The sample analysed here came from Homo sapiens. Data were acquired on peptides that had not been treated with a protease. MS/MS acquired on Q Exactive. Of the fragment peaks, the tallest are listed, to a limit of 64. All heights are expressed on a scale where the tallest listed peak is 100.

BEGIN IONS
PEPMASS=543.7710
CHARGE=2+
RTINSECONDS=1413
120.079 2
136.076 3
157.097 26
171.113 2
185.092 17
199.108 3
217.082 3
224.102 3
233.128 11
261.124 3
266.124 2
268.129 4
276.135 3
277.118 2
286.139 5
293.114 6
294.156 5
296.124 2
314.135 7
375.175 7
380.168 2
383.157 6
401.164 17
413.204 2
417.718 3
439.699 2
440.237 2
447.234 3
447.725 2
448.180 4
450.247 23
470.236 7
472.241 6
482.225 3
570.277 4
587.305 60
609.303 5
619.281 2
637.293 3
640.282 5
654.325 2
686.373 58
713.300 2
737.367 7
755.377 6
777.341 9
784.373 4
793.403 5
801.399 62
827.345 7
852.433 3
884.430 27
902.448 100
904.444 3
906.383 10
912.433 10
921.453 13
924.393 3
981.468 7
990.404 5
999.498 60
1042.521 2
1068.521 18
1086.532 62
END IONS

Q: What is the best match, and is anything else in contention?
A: SPTDVHRQF
Certainty: secure, 99%
Could also be: -

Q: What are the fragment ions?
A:
mz,ion
902.448,y7
801.399,y6
1086.532,precursor
999.498,y8
587.305,y4
686.373,y5
884.430,y7-H2O
157.097,a2
450.247,y3
185.092,b2
401.164,b4
921.453,b8
314.135,PTD internal
383.157,b4-H2O
294.156,y4^2+
286.139,b3
609.303,a6
268.129,b3-H2O
784.373,y6-NH3
570.277,y4-NH3
276.135,y2-H2O
637.293,b6
217.082,TD internal
199.108,PT internal
482.225,b5-H2O
171.113,PT-CO internal
296.124,PTD-H2O internal
120.079,immonium F
277.118,y2-NH3
413.204,PTDV internal
619.281,b6-H2O
Probable second peptide in the scan: PYNHQHEY (2+), giving b2 261.124, y3 448.180, b5 640.282, y5 713.300, b6 777.341, y6 827.345, b7 906.383, y7 990.404